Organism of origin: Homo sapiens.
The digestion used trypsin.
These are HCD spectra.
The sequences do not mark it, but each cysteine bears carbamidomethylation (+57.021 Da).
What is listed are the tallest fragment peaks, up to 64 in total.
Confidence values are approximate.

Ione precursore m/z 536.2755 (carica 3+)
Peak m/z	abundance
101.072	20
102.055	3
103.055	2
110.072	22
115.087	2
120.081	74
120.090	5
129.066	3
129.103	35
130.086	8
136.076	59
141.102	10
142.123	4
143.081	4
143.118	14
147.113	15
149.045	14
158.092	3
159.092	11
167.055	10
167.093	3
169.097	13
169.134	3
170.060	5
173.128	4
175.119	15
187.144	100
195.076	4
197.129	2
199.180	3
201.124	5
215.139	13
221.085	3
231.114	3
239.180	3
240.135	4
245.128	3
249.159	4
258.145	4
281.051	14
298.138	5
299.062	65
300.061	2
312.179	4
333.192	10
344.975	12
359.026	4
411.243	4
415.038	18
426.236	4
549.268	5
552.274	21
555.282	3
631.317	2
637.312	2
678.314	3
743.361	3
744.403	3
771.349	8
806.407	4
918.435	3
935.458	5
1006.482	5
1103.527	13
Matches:
1) TLAAFPAEKESEWK (0.99)
Modifications: none; Protein match: Serine/threonine-protein phosphatase CPPED1 (CPPED1, Q9BRF8); Position in protein: 17-30; Organism: Homo sapiens; Precursor neutral mass: 1605.805 Da
Ion assignments: 102.06 (imm E), 120.08 (imm F), 129.10 (y_1-18), 130.09 (y_1-17), 147.11 (y_1), 159.09 (imm W), 187.14 (a_2), 197.13 (b_2-18), 215.14 (b_2), 298.14 (PAE internal), 333.19 (y_2), 426.24 (PAEK internal), 549.27 (y_4), 552.27 (y_9(2+)), 555.28 (PAEKE internal), 678.31 (y_5), 806.41 (y_6), 918.44 (y_7-17), 935.46 (y_7), 1006.48 (y_8), 1103.53 (y_9)